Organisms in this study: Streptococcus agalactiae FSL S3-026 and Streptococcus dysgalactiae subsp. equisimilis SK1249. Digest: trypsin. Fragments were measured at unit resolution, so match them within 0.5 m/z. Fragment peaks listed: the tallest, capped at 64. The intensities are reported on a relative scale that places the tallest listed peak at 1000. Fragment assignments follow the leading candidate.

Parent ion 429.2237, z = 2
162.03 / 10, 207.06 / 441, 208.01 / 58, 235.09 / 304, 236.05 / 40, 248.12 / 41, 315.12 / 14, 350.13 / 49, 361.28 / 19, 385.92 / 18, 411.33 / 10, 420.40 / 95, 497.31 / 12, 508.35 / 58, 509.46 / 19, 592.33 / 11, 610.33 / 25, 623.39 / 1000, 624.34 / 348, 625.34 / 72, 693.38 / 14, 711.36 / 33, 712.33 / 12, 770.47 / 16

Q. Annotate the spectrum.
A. 248.12: y2 +TK | 361.28: y3 +I | 508.35: y4 +F | 623.39: y5 +D | 235.09: b2 +SF | 350.13: b3 +D | 610.33: b5 +FI | 711.36: b6 +T | 592.33: b5-H2O | 693.38: b6-H2O | 207.06: a2 | 420.40: parent-H2O 2+ | 509.46: y4 M+1 | 624.34: y5 M+1 | 712.33: b6 M+1

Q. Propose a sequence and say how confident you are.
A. SFDFITK
Match probability: 99%